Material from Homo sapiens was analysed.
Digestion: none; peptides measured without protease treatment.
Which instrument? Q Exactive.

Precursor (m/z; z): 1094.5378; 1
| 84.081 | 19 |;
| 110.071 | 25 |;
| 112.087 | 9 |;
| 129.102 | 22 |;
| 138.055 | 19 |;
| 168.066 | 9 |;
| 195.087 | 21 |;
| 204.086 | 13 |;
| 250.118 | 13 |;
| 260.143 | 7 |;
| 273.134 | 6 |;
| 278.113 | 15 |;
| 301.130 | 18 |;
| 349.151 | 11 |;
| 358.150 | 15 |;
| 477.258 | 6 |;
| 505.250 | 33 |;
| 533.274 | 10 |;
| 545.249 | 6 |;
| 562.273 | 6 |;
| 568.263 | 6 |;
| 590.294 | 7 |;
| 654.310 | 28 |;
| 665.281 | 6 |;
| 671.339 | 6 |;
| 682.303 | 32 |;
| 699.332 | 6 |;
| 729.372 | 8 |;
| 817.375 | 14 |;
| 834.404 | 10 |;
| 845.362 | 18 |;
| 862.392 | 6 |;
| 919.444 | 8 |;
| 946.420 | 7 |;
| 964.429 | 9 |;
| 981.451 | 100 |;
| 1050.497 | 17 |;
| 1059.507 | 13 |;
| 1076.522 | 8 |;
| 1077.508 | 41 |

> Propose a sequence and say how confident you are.
1) NYARGHYTI, probability 99%

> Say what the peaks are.
1077.508 (parent-NH3), 505.250 (b4), 682.303 (b6-NH3), 110.071 (imm(H)), 845.362 (b7-NH3), 278.113 (b2), 358.150 (GHY internal), 250.118 (a2), 349.151 (b3), 834.404 (a7), 533.274 (y4), 112.087 (imm(R-NH3)), 729.372 (y6-NH3), 1076.522 (parent-H2O), 590.294 (y5), 946.420 (b8-NH3), 545.249 (b5-NH3), 477.258 (a4), 671.339 (a6), 699.332 (b6), 562.273 (b5), 862.392 (b7)

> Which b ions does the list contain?
b2, b3, b4, b5, b6 and b7.

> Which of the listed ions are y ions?
y4 and y5.